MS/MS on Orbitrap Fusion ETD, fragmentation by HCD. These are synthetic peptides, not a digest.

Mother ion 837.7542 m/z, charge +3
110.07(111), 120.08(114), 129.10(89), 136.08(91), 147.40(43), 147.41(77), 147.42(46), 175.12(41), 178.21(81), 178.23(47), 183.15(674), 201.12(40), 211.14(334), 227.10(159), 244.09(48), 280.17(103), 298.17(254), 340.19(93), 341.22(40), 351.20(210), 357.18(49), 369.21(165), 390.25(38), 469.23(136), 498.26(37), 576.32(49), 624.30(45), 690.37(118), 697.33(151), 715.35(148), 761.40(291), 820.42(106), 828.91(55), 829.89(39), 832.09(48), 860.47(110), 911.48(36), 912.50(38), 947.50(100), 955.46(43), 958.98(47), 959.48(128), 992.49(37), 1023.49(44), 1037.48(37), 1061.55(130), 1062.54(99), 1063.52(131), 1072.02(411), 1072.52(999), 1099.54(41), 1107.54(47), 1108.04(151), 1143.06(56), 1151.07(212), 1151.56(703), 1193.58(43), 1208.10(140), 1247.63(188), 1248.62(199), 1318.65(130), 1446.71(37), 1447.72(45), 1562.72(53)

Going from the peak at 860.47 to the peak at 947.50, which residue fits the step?
The two peaks differ by 87.03; this matches serine (S), residue mass 87.03.

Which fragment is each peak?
[(390.25, "y3"), (576.32, "y4"), (690.37, "y5"), (761.40, "y6"), (860.47, "y7"), (947.50, "y8"), (1061.55, "y9"), (1247.63, "y11"), (624.30, "y11(2+)"), (1318.65, "y12"), (1446.71, "y13"), (958.98, "y17(2+)"), (1023.49, "y18(2+)"), (1072.02, "y19(2+)"), (1107.54, "y20(2+)"), (1151.07, "y21(2+)"), (211.14, "b2"), (298.17, "b3"), (369.21, "b4"), (1193.58, "b11"), (129.10, "y1-H2O"), (715.35, "y13-NH3(2+)"), (828.91, "y15-H2O(2+)"), (1063.52, "y19-NH3(2+)"), (280.17, "b3-H2O"), (351.20, "b4-H2O"), (183.15, "a2"), (341.22, "a4"), (832.09, "prec-NH3(3+)"), (201.12, "internal-LS"), (227.10, "internal-PE"), (244.09, "internal-DQ"), (340.19, "internal-PEL"), (357.18, "internal-LDQ"), (469.23, "internal-PELE"), (697.33, "internal-PELELD"), (1062.54, "y9 13C"), (1072.52, "y19(2+) 13C"), (1248.62, "y11 13C"), (1447.72, "y13 13C")]

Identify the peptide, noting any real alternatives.
PLSAPELELDQAGENSVANWRSK, secure, 99%

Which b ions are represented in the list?
b2, b3, b4 and b11.